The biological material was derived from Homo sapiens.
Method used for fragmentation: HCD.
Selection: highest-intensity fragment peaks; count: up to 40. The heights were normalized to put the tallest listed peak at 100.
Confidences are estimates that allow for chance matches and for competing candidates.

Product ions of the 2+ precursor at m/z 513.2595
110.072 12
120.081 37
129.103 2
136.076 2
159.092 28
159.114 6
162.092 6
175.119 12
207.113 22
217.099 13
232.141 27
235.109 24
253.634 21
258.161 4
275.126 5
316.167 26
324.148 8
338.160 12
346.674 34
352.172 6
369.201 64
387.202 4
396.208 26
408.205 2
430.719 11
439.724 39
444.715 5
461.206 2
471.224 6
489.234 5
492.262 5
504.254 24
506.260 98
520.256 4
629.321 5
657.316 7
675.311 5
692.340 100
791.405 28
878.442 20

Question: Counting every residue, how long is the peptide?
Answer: A total of 8 residues.

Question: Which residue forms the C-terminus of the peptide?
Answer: Arginine, i.e. R.

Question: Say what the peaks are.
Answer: y(1) +R at 175.119 | y(2) +G at 232.141 | y(3) +H at 369.201 | y(4) +H at 506.260 | y(4)²⁺ at 253.634 | y(5) +W at 692.340 | y(5)²⁺ at 346.674 | y(6) +V at 791.405 | y(6)²⁺ at 396.208 | y(7) +S at 878.442 | y(7)²⁺ at 439.724 | b(2) +FS at 235.109 | b(4) +VW at 520.256 | b(5) +H at 657.316 | y(3)-NH3 at 352.172 | y(4)-NH3 at 489.234 | y(5)-NH3 at 675.311 | y(5)-NH3²⁺ at 338.160 | y(7)-H2O²⁺ at 430.719 | b(2)-H2O at 217.099 | b(3)-H2O at 316.167 | a(2) at 207.113 | a(4) at 492.262 | a(5) at 629.321 | prec-H2O²⁺ at 504.254 | int. HH at 275.126 | int. WH at 324.148 | int. WHH at 461.206 | imm. H at 110.072 | imm. F at 120.081 | imm. W at 159.092

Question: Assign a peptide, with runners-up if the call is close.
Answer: FSVWHHGR - 99%